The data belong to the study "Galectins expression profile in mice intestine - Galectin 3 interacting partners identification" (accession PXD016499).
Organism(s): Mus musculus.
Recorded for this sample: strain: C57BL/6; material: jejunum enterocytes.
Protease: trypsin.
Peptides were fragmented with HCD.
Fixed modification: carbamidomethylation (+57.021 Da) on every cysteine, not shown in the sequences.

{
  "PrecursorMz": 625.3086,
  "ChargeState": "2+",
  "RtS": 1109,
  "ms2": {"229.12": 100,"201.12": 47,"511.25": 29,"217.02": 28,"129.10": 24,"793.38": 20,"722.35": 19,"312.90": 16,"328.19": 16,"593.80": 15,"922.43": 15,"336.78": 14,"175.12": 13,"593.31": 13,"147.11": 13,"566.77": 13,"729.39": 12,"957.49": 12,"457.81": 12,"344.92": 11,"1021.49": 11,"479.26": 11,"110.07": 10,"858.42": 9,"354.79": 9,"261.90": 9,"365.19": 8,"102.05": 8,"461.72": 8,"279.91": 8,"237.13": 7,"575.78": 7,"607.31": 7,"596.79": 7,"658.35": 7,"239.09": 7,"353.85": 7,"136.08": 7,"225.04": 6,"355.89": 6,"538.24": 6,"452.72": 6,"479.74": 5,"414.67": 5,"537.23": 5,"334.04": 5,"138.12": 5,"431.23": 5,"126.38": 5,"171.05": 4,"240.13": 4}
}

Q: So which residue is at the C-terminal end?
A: Residue: lysine (K).

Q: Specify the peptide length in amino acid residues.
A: 11 residues long.

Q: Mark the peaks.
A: 147.11 -> y1 +K, 537.23 -> y4 +ENM[+15.9949], 722.35 -> y6 +GK, 793.38 -> y7 +A, 922.43 -> y8 +E, 461.72 -> y8^2+, 511.25 -> y9^2+ +V, 229.12 -> b2 +VE, 328.19 -> b3 +V, 129.10 -> y1-H2O, 658.35 -> y6-CH4SO, 729.39 -> y7-CH4SO, 566.77 -> y10-H2O^2+, 201.12 -> a2, 593.31 -> precursor-CH4SO^2+, 102.05 -> E immonium

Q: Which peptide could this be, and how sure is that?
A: VEVEAGKENM[+15.9949]K (prob. 0.99)

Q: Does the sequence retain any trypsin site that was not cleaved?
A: Yes: after K7 (1 in all).

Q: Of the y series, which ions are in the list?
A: y1, y4, y6, y7, y8 and y9.

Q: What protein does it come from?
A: Metal transporter CNNM4 (Cnnm4, Q69ZF7), residues 617 to 627.